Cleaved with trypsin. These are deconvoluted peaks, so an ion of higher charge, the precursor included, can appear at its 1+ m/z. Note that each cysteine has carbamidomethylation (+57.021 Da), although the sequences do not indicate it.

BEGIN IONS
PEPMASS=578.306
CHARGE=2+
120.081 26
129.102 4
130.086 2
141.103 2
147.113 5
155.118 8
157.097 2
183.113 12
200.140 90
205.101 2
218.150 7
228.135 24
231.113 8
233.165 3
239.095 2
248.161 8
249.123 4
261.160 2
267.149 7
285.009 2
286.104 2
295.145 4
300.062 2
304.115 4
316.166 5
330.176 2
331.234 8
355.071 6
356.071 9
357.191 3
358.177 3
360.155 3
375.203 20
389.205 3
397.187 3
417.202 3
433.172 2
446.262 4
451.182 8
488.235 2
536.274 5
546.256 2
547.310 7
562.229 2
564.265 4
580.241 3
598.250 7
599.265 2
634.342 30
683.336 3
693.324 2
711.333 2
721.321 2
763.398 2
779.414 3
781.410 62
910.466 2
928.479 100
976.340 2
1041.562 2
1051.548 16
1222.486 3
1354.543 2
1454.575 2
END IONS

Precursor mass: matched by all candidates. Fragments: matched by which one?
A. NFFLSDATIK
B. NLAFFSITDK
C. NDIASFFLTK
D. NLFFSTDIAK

Answer: D

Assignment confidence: near certain
Ion assignments: 147.113: y1, 218.150: y2, 331.234: y3, 446.262: y4, 547.310: y5, 634.342: y6, 781.410: y7, 928.479: y8, 1041.562: y9, 228.135: b2, 375.203: b3, 129.102: y1-H2O, 130.086: y1-NH3, 763.398: y7-H2O, 910.466: y8-H2O, 357.191: b3-H2O, 358.177: b3-NH3, 693.324: b6-NH3, 200.140: a2, 233.165: int. LF-CO, 261.160: int. LF, 267.149: int. FF-CO, 286.104: int. STD-H2O, 295.145: int. FF, 304.115: int. STD, 417.202: int. STDI, 451.182: int. FSTD, 120.081: imm(F)